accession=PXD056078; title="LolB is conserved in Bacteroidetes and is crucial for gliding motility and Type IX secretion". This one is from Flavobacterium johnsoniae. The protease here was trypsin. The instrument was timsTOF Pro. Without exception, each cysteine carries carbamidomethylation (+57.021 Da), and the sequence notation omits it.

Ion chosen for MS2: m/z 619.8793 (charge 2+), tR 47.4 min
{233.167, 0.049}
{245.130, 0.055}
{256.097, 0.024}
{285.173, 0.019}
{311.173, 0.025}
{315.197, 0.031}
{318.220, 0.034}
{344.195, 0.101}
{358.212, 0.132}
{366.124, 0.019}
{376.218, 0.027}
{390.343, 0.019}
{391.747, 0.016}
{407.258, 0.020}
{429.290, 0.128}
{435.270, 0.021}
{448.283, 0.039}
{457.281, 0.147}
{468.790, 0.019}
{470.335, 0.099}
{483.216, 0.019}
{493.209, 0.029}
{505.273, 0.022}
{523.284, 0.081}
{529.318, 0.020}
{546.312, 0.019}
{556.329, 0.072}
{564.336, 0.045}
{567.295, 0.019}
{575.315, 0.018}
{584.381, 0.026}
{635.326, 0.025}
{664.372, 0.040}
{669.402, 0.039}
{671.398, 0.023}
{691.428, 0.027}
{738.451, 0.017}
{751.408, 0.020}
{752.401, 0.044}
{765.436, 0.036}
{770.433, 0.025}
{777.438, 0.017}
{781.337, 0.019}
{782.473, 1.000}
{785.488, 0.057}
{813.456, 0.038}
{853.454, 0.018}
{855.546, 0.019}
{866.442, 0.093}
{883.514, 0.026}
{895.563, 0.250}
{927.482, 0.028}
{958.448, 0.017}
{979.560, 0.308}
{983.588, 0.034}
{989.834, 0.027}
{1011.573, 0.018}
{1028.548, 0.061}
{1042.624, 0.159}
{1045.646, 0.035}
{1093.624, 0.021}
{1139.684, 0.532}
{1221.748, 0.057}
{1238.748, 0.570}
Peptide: VPFLPTNPILK
Match probability: 99%
Lower-ranked matches: none
Modifications: none
Elemental formula: C61H99N13O14
Precursor error: +0.5 ppm
Intensity explained: 71%
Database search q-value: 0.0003
Protein match: Glycine dehydrogenase (decarboxylating) (gcvP, A5FMT0)
Organism: Flavobacterium johnsoniae
Neutral mass: 1237.744 Da
Peptide ends: one end was not made by the enzyme
Order taken from the database: P5-T6, P8-I9, L10-K11
Ion assignments:
{233.167, 0.049} unknown
{245.130, 0.055} int(PF)
{256.097, 0.024} unknown
{285.173, 0.019} unknown
{311.173, 0.025} unknown
{315.197, 0.031} unknown
{318.220, 0.034} unknown
{344.195, 0.101} b3
{358.212, 0.132} int(PFL)
{366.124, 0.019} unknown
{376.218, 0.027} unknown
{390.343, 0.019} unknown
{391.747, 0.016} y7++
{407.258, 0.020} unknown
{429.290, 0.128} unknown
{435.270, 0.021} unknown
{448.283, 0.039} y8++
{457.281, 0.147} b4
{468.790, 0.019} unknown
{470.335, 0.099} y4
{483.216, 0.019} unknown
{493.209, 0.029} unknown
{505.273, 0.022} unknown
{523.284, 0.081} int(PTNPI)
{529.318, 0.020} unknown
{546.312, 0.019} unknown
{556.329, 0.072} unknown
{564.336, 0.045} unknown
{567.295, 0.019} unknown
{575.315, 0.018} unknown
{584.381, 0.026} y5
{635.326, 0.025} unknown
{664.372, 0.040} unknown
{669.402, 0.039} unknown
{671.398, 0.023} unknown
{691.428, 0.027} unknown
{738.451, 0.017} unknown
{751.408, 0.020} b7-H2O
{752.401, 0.044} b7-NH3
{765.436, 0.036} y7-NH3
{770.433, 0.025} unknown
{777.438, 0.017} unknown
{781.337, 0.019} unknown
{782.473, 1.000} y7
{785.488, 0.057} unknown
{813.456, 0.038} unknown
{853.454, 0.018} unknown
{855.546, 0.019} unknown
{866.442, 0.093} unknown
{883.514, 0.026} unknown
{895.563, 0.250} y8
{927.482, 0.028} unknown
{958.448, 0.017} unknown
{979.560, 0.308} b9
{983.588, 0.034} unknown
{989.834, 0.027} unknown
{1011.573, 0.018} unknown
{1028.548, 0.061} unknown
{1042.624, 0.159} y9
{1045.646, 0.035} unknown
{1093.624, 0.021} unknown
{1139.684, 0.532} y10
{1221.748, 0.057} unknown
{1238.748, 0.570} prec